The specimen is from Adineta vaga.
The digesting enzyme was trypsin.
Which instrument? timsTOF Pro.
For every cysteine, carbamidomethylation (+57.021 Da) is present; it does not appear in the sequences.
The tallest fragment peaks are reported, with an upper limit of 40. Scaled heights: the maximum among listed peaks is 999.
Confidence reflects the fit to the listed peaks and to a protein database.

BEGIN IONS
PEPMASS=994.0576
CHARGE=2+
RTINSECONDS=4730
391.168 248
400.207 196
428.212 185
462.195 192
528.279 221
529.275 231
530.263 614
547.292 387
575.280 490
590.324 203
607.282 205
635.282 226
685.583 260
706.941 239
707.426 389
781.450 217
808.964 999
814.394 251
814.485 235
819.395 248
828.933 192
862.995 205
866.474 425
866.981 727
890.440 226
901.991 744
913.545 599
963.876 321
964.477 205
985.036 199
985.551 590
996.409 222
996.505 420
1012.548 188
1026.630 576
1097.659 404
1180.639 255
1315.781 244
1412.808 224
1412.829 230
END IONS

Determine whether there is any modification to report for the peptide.
Reportable modification: yes; deamidation on N4.

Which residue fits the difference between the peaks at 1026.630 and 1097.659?
Gap of 71.029 observed, consistent with residue mass 71.037 for alanine (A).

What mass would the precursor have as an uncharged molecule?
1986.101 Da, the result of (m/z minus 1.00728) times 2.

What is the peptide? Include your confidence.
AIAN(deam)GFPFAAIVTRPEIAK [almost certain]

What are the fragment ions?
- y7, 814.485
- y8, 913.545
- y9, 1026.630
- y10, 1097.659
- y12, 1315.781
- y13, 1412.829
- y15²⁺, 808.964
- y16²⁺, 866.474
- y17²⁺, 901.991
- b5, 428.212
- b6, 575.280
- b8, 819.395
- b9, 890.440
- b16²⁺, 828.933
- prec-H2O²⁺, 985.036
- prec-NH3²⁺, 985.551
- y16²⁺ iso1, 866.981